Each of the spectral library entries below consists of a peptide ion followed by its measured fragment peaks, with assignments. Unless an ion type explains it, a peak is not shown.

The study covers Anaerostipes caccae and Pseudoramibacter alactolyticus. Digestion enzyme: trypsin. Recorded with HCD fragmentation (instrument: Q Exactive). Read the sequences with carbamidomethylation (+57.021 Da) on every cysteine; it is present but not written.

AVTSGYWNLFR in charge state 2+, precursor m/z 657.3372
136.076	11% = imm(Y)
143.118	100% = a2+
145.061	2% = int SG
159.092	7% = imm(W)
161.092	12% = int TS-CO
171.077	9% = int TS-H2O
171.113	51% = b2+
173.129	2% = int VT-CO
175.119	16% = y1+
189.088	11% = int TS
201.124	3% = int VT
228.099	12% = int TSG-H2O
246.108	7% = int TSG
254.150	8% = b3-H2O+
272.160	12% = b3+
301.132	3% = int WN
305.160	2% = y2-NH3+
322.188	11% = y2+
341.182	4% = b4-H2O+
398.204	4% = b5-H2O+
435.272	9% = y3+
532.288	3% = y4-NH3+
549.315	24% = y4+
563.277	3% = y9-H2O++
563.771	3% = y9-NH3++
612.807	3% = y10-H2O++
718.368	3% = y5-NH3+
735.394	60% = y5+
898.457	25% = y6+
955.478	59% = y7+
1042.508	63% = y8+
1126.530	4% = y9-NH3+
1143.559	90% = y9+
Reliability: firm

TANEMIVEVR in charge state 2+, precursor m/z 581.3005
84.045	20% = imm(E-H2O)
86.097	61% = imm(L/I)
87.056	41% = imm(N)
102.055	13% = imm(E)
104.054	6% = imm(M)
145.097	100% = a2+
158.093	8% = y1-NH3+
173.092	57% = b2+
175.119	31% = y1+
186.087	32% = int AN
201.124	7% = int VE-CO
216.098	15% = int NE-CO
226.082	17% = int NE-H2O
229.119	6% = int VE
244.092	36% = int NE
245.130	5% = int MI
274.187	47% = y2+
287.134	14% = b3+
315.129	11% = int ANE
375.131	14% = int NEM
403.230	24% = y3+
416.179	15% = b4+
485.274	6% = y4-NH3+
502.299	82% = y4+
615.382	74% = y5+
746.425	84% = y6+
857.453	6% = y7-H2O+
875.467	55% = y7+
972.478	12% = y8-NH3+
989.510	68% = y8+
1060.534	7% = y9+
Reliability: firm

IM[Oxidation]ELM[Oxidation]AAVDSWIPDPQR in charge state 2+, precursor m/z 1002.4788
175.120	7% = y1+
213.086	7% = int PD
261.126	12% = b2+
390.171	30% = b3+
400.230	100% = y3+
612.310	82% = y5+
725.397	17% = y6+
911.472	13% = y7+
998.512	27% = y8+
1113.536	28% = y9+
1212.605	34% = y10+
1283.634	33% = y11+
1354.672	34% = y12+
1501.731	19% = y13+
Reliability: good

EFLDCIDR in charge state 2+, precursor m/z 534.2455
84.045	11% = imm(E-H2O)
86.097	100% = imm(L/I)
102.055	11% = a1+
112.087	2% = imm(R-NH3)
120.081	27% = imm(F)
133.043	2% = imm(C(cam))
158.093	2% = y1-NH3+
175.119	21% = y1+
201.124	4% = int LD-CO
229.118	5% = int LD
233.165	3% = int FL-CO
249.123	29% = a2+
259.108	5% = b2-H2O+
261.159	2% = int FL
273.120	2% = y2-NH3+
276.065	4% = int DC
277.118	8% = b2+
290.145	7% = y2+
389.148	4% = int LDC
403.231	8% = y3+
563.261	22% = y4+
660.274	2% = y5-H2O+
661.259	2% = y5-NH3+
678.288	46% = y5+
791.371	27% = y6+
938.437	3% = y7+
Reliability: firm

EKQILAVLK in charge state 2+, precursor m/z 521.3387
72.081	24% = imm(V)
84.045	6% = imm(E-H2O)
84.081	29% = imm(K-NH3)
86.097	54% = imm(L/I)
101.071	10% = imm(Q)
101.108	3% = imm(K)
102.055	4% = a1+
129.102	100% = y1-H2O+
130.086	14% = y1-NH3+
147.113	29% = y1+
185.165	32% = int VL-CO
213.160	10% = int VL
214.155	4% = int QI-CO
240.134	44% = b2-H2O+
242.149	4% = int QI
242.187	4% = y2-H2O+
258.145	7% = b2+
260.197	20% = y2+
284.196	7% = int LAV
298.212	5% = int ILA
355.232	3% = int QIL
359.268	8% = y3+
368.192	7% = b3-H2O+
386.203	11% = b3+
397.283	6% = int ILAV
426.269	7% = int QILA
430.301	19% = y4+
456.817	12% = y8++
481.275	7% = b4-H2O+
512.334	16% = precursor-H2O++
543.386	24% = y5+
594.358	3% = b5-H2O+
656.471	22% = y6+
764.467	3% = b7-H2O+
767.506	9% = y7-NH3+
784.529	24% = y7+
Reliability: firm